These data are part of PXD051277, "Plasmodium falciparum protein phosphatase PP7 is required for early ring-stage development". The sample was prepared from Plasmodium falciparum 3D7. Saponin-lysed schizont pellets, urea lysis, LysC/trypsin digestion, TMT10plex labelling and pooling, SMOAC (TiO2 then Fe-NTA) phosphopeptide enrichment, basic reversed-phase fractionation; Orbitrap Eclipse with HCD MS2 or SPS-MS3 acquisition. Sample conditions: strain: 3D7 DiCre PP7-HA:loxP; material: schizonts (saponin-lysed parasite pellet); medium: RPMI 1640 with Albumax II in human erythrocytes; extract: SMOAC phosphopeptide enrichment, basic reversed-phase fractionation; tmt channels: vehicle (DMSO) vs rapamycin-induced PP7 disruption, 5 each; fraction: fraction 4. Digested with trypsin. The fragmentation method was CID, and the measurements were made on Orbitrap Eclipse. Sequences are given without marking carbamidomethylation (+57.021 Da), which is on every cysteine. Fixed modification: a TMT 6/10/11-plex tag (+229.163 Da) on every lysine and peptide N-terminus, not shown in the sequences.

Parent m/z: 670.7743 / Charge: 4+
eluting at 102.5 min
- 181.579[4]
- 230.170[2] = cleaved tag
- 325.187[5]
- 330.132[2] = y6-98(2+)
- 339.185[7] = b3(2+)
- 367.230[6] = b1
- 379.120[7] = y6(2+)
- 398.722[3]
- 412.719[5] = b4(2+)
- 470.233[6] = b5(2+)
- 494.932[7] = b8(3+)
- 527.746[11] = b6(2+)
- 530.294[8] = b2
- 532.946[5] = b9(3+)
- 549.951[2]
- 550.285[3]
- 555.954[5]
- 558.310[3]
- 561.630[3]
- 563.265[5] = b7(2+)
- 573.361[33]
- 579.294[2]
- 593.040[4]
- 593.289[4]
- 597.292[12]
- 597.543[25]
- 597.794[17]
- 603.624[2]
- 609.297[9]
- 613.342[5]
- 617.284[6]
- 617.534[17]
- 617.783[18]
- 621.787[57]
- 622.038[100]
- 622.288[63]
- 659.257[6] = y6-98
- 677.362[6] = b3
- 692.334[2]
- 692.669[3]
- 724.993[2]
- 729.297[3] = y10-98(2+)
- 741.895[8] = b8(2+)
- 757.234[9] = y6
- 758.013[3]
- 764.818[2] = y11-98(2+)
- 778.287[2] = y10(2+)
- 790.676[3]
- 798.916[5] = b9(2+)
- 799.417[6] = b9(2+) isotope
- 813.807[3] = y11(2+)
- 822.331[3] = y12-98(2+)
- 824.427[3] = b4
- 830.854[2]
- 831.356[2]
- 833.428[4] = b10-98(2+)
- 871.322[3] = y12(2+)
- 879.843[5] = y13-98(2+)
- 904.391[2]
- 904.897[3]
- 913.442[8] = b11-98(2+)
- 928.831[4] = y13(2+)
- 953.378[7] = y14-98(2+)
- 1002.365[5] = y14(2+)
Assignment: HYFFDDAKNS(ph)CPS(ph)T(ph)VGH
Est. probability: 99%
Molecular formula: C103[13C]8H163N26[15N]2O41P3S
Calculated mass: 2679.0673 Da
Bond coverage: 10 of 16
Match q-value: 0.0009
From protein: Uncharacterized protein (PF3D7_1105300, Q8IIU9)
Protein positions: 714-730